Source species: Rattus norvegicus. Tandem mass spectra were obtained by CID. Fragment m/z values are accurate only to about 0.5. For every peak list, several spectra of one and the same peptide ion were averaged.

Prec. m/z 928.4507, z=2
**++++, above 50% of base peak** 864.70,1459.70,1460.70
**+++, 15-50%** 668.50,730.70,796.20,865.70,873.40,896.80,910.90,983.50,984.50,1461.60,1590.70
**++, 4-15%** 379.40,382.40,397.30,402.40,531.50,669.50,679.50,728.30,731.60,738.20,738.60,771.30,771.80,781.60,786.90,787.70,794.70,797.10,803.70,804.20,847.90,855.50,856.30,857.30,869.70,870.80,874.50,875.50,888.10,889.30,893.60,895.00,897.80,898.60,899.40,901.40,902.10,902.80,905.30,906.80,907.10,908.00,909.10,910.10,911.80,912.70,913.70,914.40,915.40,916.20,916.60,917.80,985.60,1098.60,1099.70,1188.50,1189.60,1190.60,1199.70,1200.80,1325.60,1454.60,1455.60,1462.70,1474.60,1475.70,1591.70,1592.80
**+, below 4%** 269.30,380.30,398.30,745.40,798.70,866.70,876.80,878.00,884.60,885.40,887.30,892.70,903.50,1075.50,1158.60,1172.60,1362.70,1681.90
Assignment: KHMPYTDAMIHEVQR
Posterior probability: 99%
Modifications: none
Chemical formula: C80H126N24O23S2
Calculated mass: 1854.8869 Da
Matched intensity: 50%
Bond coverage: 12 of 14
Protein match: Cytochrome P450 2C7 (Cyp2c7, P05179)
Taxon: Rattus norvegicus
Residues whose order the peaks leave open: A8-M9, V13-Q14
Fragment assignments: 1459.70 -> y12, 864.70 -> y14^2, 1460.70 -> y12 13C, 983.50 -> y8, 796.20 -> y13^2, 730.70 -> y12^2, 1590.70 -> y13, 984.50 -> y8 13C, 873.40 -> b7, 668.50 -> y5, 397.30 -> b3, 1591.70 -> y13 13C, 855.50 -> y14-H2O^2 or b7-H2O, 781.60 -> y6, 874.50 -> b7 13C, 1188.50 -> b10, 1098.60 -> y9, 669.50 -> y5 13C, 1199.70 -> y10, 1454.60 -> b12, 402.40 -> y3, 1099.70 -> y9 13C, 1189.60 -> b10 13C, 1200.80 -> y10 13C, 1455.60 -> b12 13C, 1325.60 -> b11, 1075.50 -> b9, 398.30 -> b3 13C, 1362.70 -> y11, 1681.90 -> b14